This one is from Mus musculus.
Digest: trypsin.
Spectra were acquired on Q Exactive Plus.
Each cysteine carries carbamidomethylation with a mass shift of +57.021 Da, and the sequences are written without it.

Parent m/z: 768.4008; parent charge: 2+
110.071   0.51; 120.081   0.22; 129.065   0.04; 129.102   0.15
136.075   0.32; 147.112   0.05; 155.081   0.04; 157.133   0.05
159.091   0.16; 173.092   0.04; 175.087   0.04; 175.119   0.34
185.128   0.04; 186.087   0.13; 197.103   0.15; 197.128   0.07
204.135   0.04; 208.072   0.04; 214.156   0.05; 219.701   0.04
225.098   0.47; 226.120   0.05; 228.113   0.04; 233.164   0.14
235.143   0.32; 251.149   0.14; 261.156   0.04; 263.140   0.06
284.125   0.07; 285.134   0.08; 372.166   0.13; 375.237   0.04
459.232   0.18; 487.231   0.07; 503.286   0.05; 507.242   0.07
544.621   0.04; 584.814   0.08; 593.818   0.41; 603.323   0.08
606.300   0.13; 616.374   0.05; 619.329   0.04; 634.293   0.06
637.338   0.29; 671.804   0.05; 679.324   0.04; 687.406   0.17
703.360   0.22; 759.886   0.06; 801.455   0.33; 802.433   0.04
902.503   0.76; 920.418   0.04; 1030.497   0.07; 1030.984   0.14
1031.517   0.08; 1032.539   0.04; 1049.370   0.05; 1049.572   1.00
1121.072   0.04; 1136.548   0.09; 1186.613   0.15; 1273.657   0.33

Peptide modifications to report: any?
No, nothing to report.

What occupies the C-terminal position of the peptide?
R, that is, arginine.

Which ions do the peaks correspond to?
175.12 [y1] | 375.24 [y3] | 503.29 [y4] | 616.37 [y5] | 687.41 [y6] | 801.46 [y7] | 902.50 [y8] | 1049.57 [y9] | 1186.61 [y10] | 593.82 [y10(2+)] | 1273.66 [y11] | 637.34 [y11(2+)] | 263.14 [b2] | 487.23 [b4] | 634.29 [b5] | 920.42 [b8] | 1032.54 [y9-NH3] | 584.81 [y10-H2O(2+)] | 235.14 [a2] | 459.23 [a4] | 606.30 [a5] | 759.89 [prec-NH3(2+)] | 157.13 [internal AL-CO] | 185.13 [internal AL] | 186.09 [internal NA] | 197.10 [internal SH-CO] | 225.10 [internal SH] | 285.13 [internal HF] | 372.17 [internal SHF] | 110.07 [imm H] | 120.08 [imm F] | 136.08 [imm Y]

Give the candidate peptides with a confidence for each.
YVSHFTNALQSIR
Confidence in the match: 99%

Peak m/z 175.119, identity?
The peak at m/z 175.119 is the ion y1, which here means the last residue (R), charge 1+.

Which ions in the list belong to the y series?
y1, y3, y4, y5, y6, y7, y8, y9, y10 and y11.

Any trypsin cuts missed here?
Zero missed sites.

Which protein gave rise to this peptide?
Conserved oligomeric Golgi complex subunit 7 (Cog7, Q3UM29), residues 432 to 444.